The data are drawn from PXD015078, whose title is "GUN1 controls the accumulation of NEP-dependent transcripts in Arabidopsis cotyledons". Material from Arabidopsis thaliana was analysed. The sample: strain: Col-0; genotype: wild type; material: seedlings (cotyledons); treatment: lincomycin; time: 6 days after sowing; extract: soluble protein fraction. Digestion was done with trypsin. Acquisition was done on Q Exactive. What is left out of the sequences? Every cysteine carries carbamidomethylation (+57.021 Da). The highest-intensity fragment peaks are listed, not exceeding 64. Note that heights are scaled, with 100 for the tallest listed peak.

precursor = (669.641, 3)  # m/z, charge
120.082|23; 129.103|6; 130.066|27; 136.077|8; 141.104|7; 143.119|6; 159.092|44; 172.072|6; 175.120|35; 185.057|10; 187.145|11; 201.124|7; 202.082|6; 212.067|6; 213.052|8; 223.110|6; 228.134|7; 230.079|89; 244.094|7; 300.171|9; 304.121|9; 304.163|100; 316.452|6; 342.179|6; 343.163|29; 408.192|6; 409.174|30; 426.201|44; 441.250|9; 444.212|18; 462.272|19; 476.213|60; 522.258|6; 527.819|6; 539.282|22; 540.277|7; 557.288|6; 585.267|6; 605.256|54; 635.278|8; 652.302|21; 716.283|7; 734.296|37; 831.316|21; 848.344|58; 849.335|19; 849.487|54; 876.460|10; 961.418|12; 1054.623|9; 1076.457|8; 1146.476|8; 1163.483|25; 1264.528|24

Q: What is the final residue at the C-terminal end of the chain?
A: Arginine, symbol R.

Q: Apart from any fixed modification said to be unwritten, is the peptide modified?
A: Nope.

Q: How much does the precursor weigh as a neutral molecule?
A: With 1.00728 as the proton mass, (m/z − 1.00728) × 3 = 2005.901 Da.

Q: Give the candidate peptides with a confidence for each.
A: DNLTLWTSDLNEEGDER (99%)

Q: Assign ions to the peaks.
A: 159.092 (imm W), 175.120 (y1), 202.082 (a2), 212.067 (b2-H2O), 213.052 (b2-NH3), 228.134 (int. NL), 230.079 (b2), 244.094 (int. NE), 300.171 (int. LW), 304.163 (y2), 343.163 (b3), 426.201 (b4-H2O), 444.212 (b4), 476.213 (y4), 539.282 (b5-H2O), 605.256 (y5), 716.283 (y6-H2O), 734.296 (y6), 831.316 (y7-NH3), 848.344 (y7), 961.418 (y8), 1076.457 (y9), 1163.483 (y10), 1264.528 (y11)